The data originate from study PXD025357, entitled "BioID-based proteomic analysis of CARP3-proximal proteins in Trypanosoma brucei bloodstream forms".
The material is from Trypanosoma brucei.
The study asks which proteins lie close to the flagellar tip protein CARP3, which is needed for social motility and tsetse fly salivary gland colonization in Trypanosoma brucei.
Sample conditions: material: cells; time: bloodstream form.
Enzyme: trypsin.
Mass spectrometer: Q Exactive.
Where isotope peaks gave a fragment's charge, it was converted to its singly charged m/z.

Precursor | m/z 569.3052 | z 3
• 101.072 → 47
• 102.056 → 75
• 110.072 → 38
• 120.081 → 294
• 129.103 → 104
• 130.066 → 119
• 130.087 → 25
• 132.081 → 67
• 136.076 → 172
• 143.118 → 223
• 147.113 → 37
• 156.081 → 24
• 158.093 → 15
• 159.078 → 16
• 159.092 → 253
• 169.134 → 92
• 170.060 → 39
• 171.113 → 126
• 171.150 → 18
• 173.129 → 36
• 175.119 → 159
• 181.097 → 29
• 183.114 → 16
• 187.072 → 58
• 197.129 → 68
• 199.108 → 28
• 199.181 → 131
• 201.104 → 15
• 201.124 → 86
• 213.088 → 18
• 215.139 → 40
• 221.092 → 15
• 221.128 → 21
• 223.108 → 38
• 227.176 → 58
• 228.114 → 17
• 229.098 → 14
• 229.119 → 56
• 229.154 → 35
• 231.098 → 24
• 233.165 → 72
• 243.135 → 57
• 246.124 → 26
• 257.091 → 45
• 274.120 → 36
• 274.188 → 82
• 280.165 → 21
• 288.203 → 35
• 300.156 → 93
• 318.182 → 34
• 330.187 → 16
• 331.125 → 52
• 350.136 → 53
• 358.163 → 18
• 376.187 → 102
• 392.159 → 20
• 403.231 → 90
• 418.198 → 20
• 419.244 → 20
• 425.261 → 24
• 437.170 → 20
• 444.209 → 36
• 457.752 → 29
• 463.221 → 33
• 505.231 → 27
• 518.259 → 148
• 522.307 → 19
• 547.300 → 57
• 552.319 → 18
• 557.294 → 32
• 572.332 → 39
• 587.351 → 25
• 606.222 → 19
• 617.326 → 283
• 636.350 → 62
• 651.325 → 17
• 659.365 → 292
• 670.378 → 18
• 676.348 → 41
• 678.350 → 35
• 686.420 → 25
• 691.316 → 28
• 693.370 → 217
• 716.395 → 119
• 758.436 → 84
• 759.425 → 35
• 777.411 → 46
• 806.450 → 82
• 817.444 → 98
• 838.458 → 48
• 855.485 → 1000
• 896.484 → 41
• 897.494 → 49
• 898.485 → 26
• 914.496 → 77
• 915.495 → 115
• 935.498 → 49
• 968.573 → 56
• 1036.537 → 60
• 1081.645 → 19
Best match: IISDQITELGNSFLR - 90%
Mass error: -6.4 ppm
Intensity explained: 19%
Bond coverage: 10 of 14
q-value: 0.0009
Protein: Sphingomyelin phosphodiesterase, putative (Tb05.6E7.560, Q57U95)
Residues: 556-570
Measured neutral mass: 1704.894 Da
Peaks accounted for:
101.072	imm. Q
102.056	imm. E
120.081	imm. F
158.093	y_1-NH3
175.119	y_1
199.181	a_2
227.176	b_2
288.203	y_2
522.307	y_4
557.294	b_5
636.350	y_5
670.378	b_6
676.348	y_6-NH3
693.370	y_6
806.450	y_7
935.498	y_8
1036.537	y_9